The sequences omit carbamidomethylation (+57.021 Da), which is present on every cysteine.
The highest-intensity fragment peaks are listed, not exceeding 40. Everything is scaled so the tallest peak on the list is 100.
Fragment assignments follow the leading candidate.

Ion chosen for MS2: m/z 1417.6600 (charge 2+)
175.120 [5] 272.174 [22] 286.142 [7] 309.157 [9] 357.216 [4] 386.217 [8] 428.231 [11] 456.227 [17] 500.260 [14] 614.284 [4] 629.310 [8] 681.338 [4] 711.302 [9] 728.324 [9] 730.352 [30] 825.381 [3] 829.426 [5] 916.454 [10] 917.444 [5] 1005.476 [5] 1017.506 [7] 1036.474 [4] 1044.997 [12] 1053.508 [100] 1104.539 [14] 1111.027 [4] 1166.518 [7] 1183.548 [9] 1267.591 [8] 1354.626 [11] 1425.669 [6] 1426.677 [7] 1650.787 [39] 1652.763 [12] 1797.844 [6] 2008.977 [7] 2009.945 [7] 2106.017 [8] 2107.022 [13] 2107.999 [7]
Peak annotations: 175.120 -> y1+, 272.174 -> y2+, 386.217 -> y3+, 500.260 -> y4+, 629.310 -> y5+, 730.352 -> y6+, 829.426 -> y7+, 916.454 -> y8+, 1017.506 -> y9+, 1104.539 -> y10+, 1267.591 -> y11+, 1354.626 -> y12+, 1425.669 -> y13+, 1650.787 -> y15+, 1797.844 -> y16+, 2008.977 -> y18+, 2106.017 -> y19+, 1053.508 -> y19++, 286.142 -> b3+, 614.284 -> b6+, 728.324 -> b7+, 825.381 -> b8+, 1036.474 -> b10+, 1183.548 -> b11+, 1044.997 -> y19-NH3++, 711.302 -> b7-NH3+, 1166.518 -> b11-NH3+, 309.157 -> NPP internal, 456.227 -> PPNF internal, 681.338 -> PPNFPQ internal, 1426.677 -> y13+ isotope, 2107.022 -> y19+ isotope
Interpretation: VADVNDNPPNFPQASYSTSVTENNPR at M+1, 0.90
Mods: none; Theoretical neutral mass: 2832.2951 Da; Backbone bonds with an ion: 19 of 25; Species: Homo sapiens; Neutral mass: 2833.305 Da (M+1 peak)

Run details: Biological source: Homo sapiens. Enzymatic digestion was performed using trypsin. How were the ions fragmented? By HCD.